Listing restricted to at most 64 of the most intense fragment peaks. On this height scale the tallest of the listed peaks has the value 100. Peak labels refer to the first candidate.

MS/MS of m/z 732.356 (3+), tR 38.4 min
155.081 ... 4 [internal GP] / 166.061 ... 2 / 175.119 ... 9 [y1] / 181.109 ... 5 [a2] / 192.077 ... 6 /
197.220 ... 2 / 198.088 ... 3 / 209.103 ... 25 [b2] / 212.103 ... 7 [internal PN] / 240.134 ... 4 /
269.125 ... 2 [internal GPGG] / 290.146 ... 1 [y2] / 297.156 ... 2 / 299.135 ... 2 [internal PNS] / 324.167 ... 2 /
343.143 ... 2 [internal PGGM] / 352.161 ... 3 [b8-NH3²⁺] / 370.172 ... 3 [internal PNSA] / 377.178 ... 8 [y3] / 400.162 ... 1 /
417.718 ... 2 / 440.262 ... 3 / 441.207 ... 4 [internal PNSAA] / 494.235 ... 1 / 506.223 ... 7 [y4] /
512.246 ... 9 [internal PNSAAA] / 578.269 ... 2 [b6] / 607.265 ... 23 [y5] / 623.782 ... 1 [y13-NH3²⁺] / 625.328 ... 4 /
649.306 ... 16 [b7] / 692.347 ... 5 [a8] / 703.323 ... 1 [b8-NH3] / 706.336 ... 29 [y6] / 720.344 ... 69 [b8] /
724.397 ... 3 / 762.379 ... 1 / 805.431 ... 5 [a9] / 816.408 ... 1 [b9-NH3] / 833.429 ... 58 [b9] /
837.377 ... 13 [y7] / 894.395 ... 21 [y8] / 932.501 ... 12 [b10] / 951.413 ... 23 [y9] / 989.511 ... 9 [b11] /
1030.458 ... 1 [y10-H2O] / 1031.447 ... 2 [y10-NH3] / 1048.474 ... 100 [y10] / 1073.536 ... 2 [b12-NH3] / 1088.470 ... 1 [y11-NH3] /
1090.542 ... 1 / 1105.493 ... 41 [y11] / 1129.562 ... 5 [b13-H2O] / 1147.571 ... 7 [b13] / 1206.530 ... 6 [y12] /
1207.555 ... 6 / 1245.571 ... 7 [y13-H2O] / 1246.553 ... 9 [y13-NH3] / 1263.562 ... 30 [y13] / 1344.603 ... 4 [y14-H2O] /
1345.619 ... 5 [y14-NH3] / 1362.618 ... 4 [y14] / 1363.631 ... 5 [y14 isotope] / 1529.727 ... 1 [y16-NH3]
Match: AHPNSAAAIVGTGPGGMVTESDR (0.99)
Elemental formula: C90H147N29O33S
Share of listed intensity explained: 93%
Backbone bonds with an ion: 18 of 22
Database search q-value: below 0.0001
Taxon: Sordaria macrospora
Measured neutral mass: 2194.046 Da
Residues the ladder does not order: A1-H2, P3-A6

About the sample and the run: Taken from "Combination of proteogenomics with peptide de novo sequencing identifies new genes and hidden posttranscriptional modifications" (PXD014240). Species sampled: Sordaria macrospora. The sample: strain: R19027 (wild type); genotype: wild type; genome: PRJNA391581; material: mycelium; time: 7 days; medium: BMM liquid medium; method: trypsin digestion, pH 8. Proteins were subjected to digestion with trypsin.